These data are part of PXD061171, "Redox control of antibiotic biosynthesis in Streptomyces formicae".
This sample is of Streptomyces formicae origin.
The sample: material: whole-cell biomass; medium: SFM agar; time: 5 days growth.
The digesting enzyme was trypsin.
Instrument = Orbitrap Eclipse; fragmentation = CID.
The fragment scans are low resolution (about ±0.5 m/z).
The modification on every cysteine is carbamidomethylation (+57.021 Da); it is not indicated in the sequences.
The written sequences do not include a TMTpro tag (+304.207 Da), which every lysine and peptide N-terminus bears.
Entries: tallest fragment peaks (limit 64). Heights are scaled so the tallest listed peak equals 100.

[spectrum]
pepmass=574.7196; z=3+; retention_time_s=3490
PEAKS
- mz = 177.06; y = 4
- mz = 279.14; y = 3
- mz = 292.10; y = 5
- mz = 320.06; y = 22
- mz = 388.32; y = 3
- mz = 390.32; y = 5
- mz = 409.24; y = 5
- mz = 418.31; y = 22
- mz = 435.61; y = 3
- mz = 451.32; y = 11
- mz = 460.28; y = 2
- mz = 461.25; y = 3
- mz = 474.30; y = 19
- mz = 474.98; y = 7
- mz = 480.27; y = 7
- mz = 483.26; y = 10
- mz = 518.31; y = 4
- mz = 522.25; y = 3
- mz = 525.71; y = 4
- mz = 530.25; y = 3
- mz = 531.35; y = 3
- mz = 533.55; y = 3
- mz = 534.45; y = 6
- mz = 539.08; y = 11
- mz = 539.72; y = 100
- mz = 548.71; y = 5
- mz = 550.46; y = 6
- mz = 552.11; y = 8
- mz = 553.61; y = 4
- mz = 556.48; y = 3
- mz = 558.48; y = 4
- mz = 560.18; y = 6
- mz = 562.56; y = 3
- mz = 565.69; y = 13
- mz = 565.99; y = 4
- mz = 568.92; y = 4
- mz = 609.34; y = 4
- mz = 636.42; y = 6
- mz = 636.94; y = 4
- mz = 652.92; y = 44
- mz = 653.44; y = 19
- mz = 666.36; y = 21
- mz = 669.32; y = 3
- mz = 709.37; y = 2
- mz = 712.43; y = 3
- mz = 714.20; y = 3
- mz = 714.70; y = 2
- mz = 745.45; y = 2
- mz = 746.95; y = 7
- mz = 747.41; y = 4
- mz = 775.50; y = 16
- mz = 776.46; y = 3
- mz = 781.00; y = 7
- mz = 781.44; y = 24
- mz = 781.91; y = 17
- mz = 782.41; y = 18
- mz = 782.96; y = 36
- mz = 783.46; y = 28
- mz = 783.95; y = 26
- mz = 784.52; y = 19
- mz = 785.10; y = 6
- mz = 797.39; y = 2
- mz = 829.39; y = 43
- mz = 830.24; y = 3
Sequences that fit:
  LPKPQVK | 0.85
Formula: C62[13C]21H143N13[15N]6O18; Calculated mass: 1721.1385 Da; Explained intensity: 18%; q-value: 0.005; Neutral mass: 1721.137 Da
Peak identities: 451.32: y(1), 550.46: y(2), 775.50: y(4), 388.32: y(4)^2, 652.92: y(6)^2, 418.31: b(1), 474.30: b(3)^2, 390.32: a(1), 776.46: y(4)+i